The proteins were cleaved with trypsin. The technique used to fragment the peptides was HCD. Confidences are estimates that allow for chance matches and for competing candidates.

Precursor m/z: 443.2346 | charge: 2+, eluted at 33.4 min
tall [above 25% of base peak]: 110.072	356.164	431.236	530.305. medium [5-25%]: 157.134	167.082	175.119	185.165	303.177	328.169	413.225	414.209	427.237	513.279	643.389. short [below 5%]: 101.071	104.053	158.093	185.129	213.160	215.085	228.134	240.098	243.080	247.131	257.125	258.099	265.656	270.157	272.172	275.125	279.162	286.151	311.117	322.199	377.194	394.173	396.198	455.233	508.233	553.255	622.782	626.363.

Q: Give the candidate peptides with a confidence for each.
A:
1. (pyro)-QMLVQQR: 99%

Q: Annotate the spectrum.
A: 175.12 is y1 +R | 303.18 is y2 +Q | 431.24 is y3 +Q | 530.31 is y4 +V | 265.66 is y4^2 | 643.39 is y5 +L | 322.20 is y5^2 | 243.08 is b2 +(pyro)-QM | 356.16 is b3 +L | 455.23 is b4 +V | 158.09 is y1-NH3 | 286.15 is y2-NH3 | 413.23 is y3-H2O | 414.21 is y3-NH3 | 513.28 is y4-NH3 | 626.36 is y5-NH3 | 215.09 is a2 | 328.17 is a3 | 427.24 is a4 | 185.17 is internal-LV-CO | 213.16 is internal-LV | 228.13 is internal-VQ | 257.13 is internal-QQ | 101.07 is Q immonium | 104.05 is M immonium

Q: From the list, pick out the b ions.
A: b2, b3 and b4.

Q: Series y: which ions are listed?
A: y1, y2, y3, y4 and y5.